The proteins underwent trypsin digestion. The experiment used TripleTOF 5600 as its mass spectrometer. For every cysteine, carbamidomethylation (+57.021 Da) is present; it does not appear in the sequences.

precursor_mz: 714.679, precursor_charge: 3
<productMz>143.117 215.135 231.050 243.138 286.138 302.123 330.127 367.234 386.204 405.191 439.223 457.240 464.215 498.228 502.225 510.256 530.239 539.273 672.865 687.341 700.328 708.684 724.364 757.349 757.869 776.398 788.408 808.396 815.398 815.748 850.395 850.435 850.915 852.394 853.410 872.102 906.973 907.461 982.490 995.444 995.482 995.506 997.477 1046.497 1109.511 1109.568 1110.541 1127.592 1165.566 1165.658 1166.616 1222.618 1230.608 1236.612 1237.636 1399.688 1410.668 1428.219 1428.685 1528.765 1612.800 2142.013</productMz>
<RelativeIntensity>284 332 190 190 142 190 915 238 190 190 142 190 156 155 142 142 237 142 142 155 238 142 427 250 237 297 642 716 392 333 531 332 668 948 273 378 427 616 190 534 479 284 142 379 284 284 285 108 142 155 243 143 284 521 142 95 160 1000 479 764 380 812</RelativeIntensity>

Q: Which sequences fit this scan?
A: DDVLSVNYAGLPSSPWHER
Assignment confidence: near certain, 99%

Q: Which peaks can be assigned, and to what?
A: y2-18 at 286.138, a3 at 302.123, b3 at 330.127, int SVNY at 464.215, y8^2 at 498.228, b5 at 530.239, y12^2 at 700.328, precursor-18^3 at 708.684, y5 at 724.364, y13^2 at 757.349, y15^2 at 850.395, y16^2 at 906.973, y16^2+i at 907.461, y8 at 995.482, y10 at 1165.566, y11 at 1236.612, y12 at 1399.688, y14 at 1612.800, precursor at 2142.013

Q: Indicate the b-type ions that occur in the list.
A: b3 and b5.